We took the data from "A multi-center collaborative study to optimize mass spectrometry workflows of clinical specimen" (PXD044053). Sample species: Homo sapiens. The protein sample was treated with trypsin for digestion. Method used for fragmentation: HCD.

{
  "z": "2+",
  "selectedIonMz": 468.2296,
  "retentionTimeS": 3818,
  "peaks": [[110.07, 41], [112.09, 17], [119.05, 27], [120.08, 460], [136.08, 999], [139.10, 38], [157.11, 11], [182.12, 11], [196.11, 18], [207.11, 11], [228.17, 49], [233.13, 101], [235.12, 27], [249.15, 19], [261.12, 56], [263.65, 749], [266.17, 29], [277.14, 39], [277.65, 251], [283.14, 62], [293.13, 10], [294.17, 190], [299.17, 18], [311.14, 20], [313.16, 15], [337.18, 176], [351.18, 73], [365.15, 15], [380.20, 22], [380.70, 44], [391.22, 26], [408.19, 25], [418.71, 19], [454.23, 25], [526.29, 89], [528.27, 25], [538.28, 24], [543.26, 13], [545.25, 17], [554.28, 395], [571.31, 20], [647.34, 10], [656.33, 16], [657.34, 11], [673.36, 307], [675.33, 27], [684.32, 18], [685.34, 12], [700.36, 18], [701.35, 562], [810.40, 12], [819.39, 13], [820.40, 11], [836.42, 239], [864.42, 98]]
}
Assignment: FSRHC[+57.0215]TK (likely, 70%)
Fragment assignments: immonium H at 110.07 | immonium R-17 at 112.09 | immonium F at 120.08 | a2 at 207.11 | y5^2 at 351.18 | b3 at 391.22 | y3 at 408.19 | b4 at 528.27 | y4 at 545.25 | y5-17 at 684.32 | y5 at 701.35